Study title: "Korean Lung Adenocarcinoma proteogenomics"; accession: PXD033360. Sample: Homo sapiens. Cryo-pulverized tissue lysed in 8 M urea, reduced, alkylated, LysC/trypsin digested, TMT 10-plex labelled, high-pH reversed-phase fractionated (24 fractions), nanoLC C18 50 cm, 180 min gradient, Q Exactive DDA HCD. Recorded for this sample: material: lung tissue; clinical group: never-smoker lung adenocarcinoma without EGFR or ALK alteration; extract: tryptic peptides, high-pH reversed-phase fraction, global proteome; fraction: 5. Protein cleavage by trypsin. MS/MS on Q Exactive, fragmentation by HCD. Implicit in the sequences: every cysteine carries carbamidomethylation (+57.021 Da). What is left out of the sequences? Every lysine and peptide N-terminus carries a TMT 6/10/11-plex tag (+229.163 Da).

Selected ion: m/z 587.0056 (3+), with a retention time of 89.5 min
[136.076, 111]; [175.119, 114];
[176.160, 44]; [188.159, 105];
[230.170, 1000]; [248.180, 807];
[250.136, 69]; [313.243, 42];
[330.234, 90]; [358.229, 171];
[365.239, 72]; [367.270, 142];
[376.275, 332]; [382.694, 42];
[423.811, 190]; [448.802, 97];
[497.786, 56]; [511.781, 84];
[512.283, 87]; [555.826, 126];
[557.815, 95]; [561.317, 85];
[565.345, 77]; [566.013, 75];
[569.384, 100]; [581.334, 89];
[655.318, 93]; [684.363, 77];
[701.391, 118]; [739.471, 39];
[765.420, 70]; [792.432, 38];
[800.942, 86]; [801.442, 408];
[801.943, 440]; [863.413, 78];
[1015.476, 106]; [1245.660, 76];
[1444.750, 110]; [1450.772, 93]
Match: QTSGMEYKK
Confidence: firm
Modified residues: only the fixed ones; Elemental formula: C69[13C]12H134N15[15N]3O22S; Cleavages seen: 4 of 8; Organism: Homo sapiens
Fragment annotation:
[136.076, 111] (immonium Y); [175.119, 114] (none);
[176.160, 44] (none); [188.159, 105] (none);
[230.170, 1000] (whole tag); [248.180, 807] (none);
[250.136, 69] (none); [313.243, 42] (none);
[330.234, 90] (a1+); [358.229, 171] (b1+);
[365.239, 72] (none); [367.270, 142] (y2++);
[376.275, 332] (y1+); [382.694, 42] (none);
[423.811, 190] (none); [448.802, 97] (y3++);
[497.786, 56] (none); [511.781, 84] (none);
[512.283, 87] (none); [555.826, 126] (none);
[557.815, 95] (none); [561.317, 85] (none);
[565.345, 77] (none); [566.013, 75] (none);
[569.384, 100] (none); [581.334, 89] (parent-NH3+++);
[655.318, 93] (none); [684.363, 77] (none);
[701.391, 118] (y8++); [739.471, 39] (none);
[765.420, 70] (none); [792.432, 38] (none);
[800.942, 86] (none); [801.442, 408] (none);
[801.943, 440] (none); [863.413, 78] (b6+);
[1015.476, 106] (none); [1245.660, 76] (none);
[1444.750, 110] (none); [1450.772, 93] (none)